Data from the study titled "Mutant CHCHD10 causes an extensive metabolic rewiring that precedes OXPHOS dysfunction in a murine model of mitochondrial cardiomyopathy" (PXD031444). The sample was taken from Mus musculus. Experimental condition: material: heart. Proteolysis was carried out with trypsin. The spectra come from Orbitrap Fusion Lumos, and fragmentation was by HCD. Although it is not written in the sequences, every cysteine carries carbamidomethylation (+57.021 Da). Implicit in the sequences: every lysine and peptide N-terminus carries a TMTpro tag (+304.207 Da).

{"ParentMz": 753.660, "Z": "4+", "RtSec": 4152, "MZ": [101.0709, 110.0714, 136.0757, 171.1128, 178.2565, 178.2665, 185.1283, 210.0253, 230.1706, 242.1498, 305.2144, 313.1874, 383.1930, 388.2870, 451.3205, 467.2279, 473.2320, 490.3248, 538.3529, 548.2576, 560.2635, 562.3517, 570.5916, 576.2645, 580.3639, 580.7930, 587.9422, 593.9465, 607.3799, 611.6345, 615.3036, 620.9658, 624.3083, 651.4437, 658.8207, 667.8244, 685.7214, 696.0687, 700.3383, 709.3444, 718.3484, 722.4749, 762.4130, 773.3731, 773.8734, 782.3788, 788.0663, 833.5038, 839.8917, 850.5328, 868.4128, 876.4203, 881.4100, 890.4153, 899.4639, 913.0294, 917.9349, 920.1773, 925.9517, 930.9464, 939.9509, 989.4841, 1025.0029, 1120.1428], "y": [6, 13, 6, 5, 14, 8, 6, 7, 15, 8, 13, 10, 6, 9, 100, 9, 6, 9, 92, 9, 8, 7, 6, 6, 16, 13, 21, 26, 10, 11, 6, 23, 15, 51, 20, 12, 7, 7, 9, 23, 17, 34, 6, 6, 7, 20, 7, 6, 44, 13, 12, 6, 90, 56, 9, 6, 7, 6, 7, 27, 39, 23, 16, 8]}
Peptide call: QQNSHGGFSSTQDTVVALQALSK, secure
Mods: only the fixed ones; Molecular formula: C117[13C]14H213N33[15N]4O43; Monoisotopic mass: 3010.5969 Da; Backbone bonds with an ion: 16 of 22; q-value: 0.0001; From protein: Pregnancy zone protein (Pzp, Q61838); Location: 1259-1281; Measured neutral mass: 3010.611 Da
Assignments: {"imm(Q)": 101.0709, "imm(H)": 110.0714, "internal VA": 171.1128, "internal AL": 185.1283, "internal LQ": 242.1498, "cleaved tag": 305.2144, "internal ALQ": 313.1874, "y1": 451.3205, "y2": 538.3529, "b8^2+": 580.7930, "b9-H2O^2+": 615.3036, "b9^2+": 624.3083, "b10-H2O^2+": 658.8207, "b10^2+": 667.8244, "b11-H2O^2+": 709.3444, "b11^2+": 718.3484, "y4": 722.4749, "b4": 762.4130, "b12-H2O^2+": 773.3731, "b12-H2O^2+ M+1": 773.8734, "b12^2+": 782.3788, "y5-NH3": 833.5038, "b13^2+": 839.8917, "y5": 850.5328, "b14-H2O^2+": 881.4100, "b14^2+": 890.4153, "b5": 899.4639, "b15-H2O^2+": 930.9464, "b15^2+": 939.9509, "b16^2+": 989.4841, "b17^2+": 1025.0029}